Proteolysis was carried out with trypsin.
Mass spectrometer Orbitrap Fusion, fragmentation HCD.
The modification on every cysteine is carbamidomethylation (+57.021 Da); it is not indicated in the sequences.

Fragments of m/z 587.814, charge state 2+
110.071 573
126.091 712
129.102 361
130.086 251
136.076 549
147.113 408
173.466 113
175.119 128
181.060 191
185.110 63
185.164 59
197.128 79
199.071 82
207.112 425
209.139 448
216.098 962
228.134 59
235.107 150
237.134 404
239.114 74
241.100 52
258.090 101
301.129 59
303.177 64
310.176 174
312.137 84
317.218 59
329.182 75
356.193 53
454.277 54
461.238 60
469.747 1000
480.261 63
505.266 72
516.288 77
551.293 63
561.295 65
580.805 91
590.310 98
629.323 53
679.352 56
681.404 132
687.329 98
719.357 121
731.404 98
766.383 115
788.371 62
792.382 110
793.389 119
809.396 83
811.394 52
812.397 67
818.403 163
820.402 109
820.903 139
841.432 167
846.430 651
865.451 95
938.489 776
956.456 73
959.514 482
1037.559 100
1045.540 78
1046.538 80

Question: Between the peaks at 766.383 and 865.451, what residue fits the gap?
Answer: A gap of 99.068 fits valine (V), residue mass 99.068.

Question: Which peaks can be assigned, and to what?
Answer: 110.071 (imm. H) | 129.102 (y1-18) | 130.086 (y1-17) | 136.076 (imm. Y) | 147.113 (y1) | 209.139 (a2) | 216.098 (int(TN)) | 228.134 (int(NI)) | 237.134 (b2) | 310.176 (y2) | 329.182 (int(NIT)) | 461.238 (y8-17^2) | 469.747 (y8^2) | 551.293 (b5) | 766.383 (b7) | 865.451 (b8) | 938.489 (y8) | 1037.559 (y9)

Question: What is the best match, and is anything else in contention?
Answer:
#1 HVSNITNVYK 99%

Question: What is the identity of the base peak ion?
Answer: The ion at m/z 469.747 is y8^2, corresponding to the last 8 residues (SNITNVYK), charge 2+.

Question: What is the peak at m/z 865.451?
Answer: m/z 865.451 is identified as b8, representing the first 8 residues (HVSNITNV), charge 1+.

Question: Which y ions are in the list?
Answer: y1, y2, y8 and y9.

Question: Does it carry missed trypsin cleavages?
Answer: No.